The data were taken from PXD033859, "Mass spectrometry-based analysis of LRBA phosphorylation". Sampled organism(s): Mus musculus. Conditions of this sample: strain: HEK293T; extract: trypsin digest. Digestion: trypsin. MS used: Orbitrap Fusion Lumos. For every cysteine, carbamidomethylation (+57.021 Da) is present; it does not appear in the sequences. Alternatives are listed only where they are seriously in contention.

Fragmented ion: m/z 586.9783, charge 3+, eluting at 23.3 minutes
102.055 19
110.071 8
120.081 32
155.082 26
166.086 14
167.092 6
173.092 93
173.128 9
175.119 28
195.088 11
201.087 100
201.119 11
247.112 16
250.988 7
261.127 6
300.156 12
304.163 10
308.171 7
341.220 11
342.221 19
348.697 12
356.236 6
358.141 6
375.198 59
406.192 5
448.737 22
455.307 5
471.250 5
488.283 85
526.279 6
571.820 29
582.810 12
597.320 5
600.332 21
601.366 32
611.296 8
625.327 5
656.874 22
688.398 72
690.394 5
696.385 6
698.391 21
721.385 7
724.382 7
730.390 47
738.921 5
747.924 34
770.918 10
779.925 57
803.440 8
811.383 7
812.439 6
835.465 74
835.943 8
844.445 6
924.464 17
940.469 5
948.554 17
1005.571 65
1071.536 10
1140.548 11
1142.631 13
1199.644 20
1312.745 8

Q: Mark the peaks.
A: b2 (201.087), a2 (173.092), y4 (488.283), y7 (835.465), y6 (688.398), y9 (1005.571), y3 (375.198), y14^2 (779.925), y13^2 (730.390), y14-64^2 (747.924), y5 (601.366), F immonium (120.081), y10^2 (571.820), y1 (175.119), y12^2 (656.874), y13-64^2 (698.391), y11^2 (600.332), y11 (1199.644), E immonium (102.055), b9 (924.464), y8 (948.554), int. VM[+15.9949] (247.112), y10 (1142.631), b3 (300.156), b11-18 (1140.548), int. GH (195.088), b10 (1071.536), y14-18^2 (770.918), y2 (304.163), H immonium (110.071), y12 (1312.745), y13-18^2 (721.385), b8 (811.383), int. LGH (308.171), int. GH-28 (167.092), y15^2 (844.445), int. M[+15.9949]L (261.127), b8^2 (406.192), y4-17 (471.250)

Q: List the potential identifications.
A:
* AEVM[+15.9949]LGHGLFSLLAER - 99%